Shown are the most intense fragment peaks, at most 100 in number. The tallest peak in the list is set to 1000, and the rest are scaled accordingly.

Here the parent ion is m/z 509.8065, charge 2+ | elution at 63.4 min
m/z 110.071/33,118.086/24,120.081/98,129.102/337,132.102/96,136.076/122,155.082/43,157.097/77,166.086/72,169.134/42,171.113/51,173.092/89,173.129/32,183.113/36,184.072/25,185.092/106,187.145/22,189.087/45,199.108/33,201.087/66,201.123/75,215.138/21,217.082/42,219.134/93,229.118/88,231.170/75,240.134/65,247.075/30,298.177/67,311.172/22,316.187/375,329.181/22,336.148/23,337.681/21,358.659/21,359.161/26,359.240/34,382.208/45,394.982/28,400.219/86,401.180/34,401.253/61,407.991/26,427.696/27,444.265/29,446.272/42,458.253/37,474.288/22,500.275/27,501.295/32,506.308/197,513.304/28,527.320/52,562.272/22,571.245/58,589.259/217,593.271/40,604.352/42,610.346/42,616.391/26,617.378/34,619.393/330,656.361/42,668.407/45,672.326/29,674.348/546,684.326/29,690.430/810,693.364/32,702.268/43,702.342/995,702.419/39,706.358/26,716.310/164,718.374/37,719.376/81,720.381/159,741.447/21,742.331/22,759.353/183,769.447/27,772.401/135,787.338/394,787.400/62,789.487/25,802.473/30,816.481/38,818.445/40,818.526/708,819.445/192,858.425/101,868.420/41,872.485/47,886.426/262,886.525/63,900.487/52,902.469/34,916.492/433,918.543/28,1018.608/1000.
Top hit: AEKALFRAL, 0.99
Modifications: none | Precursor mass error: +1.3 ppm | Matched intensity: 34% | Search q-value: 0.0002 | Observed mass: 1017.598 Da
Labelled peaks:
120.081 → immonium F
132.102 → y1
173.092 → a2
201.087 → b2
311.172 → b3-H2O
329.181 → b3
359.240 → y3
382.208 → b4-H2O
400.219 → b4
401.253 → y7-NH3^2
474.288 → y8^2
501.295 → precursor-NH3^2
506.308 → y4
513.304 → b5
619.393 → y5
690.430 → y6
816.481 → b7
818.526 → y7
1018.608 → precursor

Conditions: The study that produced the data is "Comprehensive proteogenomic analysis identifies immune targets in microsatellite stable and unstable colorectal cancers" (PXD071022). The biological source of the sample is Homo sapiens. Was there a digestion step? No, the peptides were measured without protease treatment. MS/MS acquired on Orbitrap Ascend.